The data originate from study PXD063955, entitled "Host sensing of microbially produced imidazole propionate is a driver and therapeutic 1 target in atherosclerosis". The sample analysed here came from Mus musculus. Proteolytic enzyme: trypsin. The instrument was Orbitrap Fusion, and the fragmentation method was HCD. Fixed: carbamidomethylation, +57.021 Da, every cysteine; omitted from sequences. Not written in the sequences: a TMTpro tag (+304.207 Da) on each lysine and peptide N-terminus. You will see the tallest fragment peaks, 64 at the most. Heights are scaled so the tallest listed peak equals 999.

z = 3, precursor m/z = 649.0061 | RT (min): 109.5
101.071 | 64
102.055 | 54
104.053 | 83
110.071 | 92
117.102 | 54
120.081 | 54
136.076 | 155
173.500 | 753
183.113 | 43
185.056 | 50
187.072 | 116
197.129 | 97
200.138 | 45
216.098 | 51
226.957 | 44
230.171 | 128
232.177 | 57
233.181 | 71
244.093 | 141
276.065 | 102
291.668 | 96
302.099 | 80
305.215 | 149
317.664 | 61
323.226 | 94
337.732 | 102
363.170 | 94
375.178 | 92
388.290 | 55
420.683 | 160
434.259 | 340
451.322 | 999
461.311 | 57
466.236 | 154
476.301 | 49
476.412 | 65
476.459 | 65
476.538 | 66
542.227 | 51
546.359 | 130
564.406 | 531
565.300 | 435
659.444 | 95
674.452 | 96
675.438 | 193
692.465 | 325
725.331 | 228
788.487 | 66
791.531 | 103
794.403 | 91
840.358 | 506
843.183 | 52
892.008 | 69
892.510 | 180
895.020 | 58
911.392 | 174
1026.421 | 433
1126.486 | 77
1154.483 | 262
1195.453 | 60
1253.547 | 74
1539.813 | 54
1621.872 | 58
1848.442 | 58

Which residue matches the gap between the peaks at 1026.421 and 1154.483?
Observed difference: 128.062. Matching residue: glutamine (Q). Residue mass: 128.059.

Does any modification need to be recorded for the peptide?
No.

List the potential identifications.
EMCDADQVQLK
Estimated probability: 0.99
Also possible: -

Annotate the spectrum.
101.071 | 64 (imm Q)
102.055 | 54 (imm E)
104.053 | 83 (imm M)
110.071 | 92 (?)
117.102 | 54 (?)
120.081 | 54 (?)
136.076 | 155 (?)
173.500 | 753 (?)
183.113 | 43 (?)
185.056 | 50 (?)
187.072 | 116 (int. DA)
197.129 | 97 (?)
200.138 | 45 (?)
216.098 | 51 (int. DQ-28)
226.957 | 44 (?)
230.171 | 128 (?)
232.177 | 57 (?)
233.181 | 71 (?)
244.093 | 141 (int. DQ)
276.065 | 102 (int. CD)
291.668 | 96 (?)
302.099 | 80 (int. DAD)
305.215 | 149 (whole tag)
317.664 | 61 (?)
323.226 | 94 (?)
337.732 | 102 (?)
363.170 | 94 (?)
375.178 | 92 (?)
388.290 | 55 (?)
420.683 | 160 (?)
434.259 | 340 (b(1))
451.322 | 999 (y(1))
461.311 | 57 (?)
466.236 | 154 (?)
476.301 | 49 (?)
476.412 | 65 (?)
476.459 | 65 (?)
476.538 | 66 (?)
542.227 | 51 (?)
546.359 | 130 (?)
564.406 | 531 (y(2))
565.300 | 435 (b(2))
659.444 | 95 (?)
674.452 | 96 (y(3)-18)
675.438 | 193 (y(3)-17)
692.465 | 325 (y(3))
725.331 | 228 (b(3))
788.487 | 66 (?)
791.531 | 103 (y(4))
794.403 | 91 (?)
840.358 | 506 (b(4))
843.183 | 52 (?)
892.008 | 69 (?)
892.510 | 180 (?)
895.020 | 58 (?)
911.392 | 174 (b(5))
1026.421 | 433 (b(6))
1126.486 | 77 (a(7))
1154.483 | 262 (b(7))
1195.453 | 60 (?)
1253.547 | 74 (b(8))
1539.813 | 54 (?)
1621.872 | 58 (?)
1848.442 | 58 (?)

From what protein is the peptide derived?
Chromosome-associated kinesin KIF4 (Kif4, P33174), residues 1169 to 1179.

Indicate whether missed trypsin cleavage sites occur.
No.

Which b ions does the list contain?
b1, b2, b3, b4, b5, b6, b7 and b8.

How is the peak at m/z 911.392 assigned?
m/z: 911.392 | Ion: b(5) | Description: the first 5 residues (EMCDA), charge 1+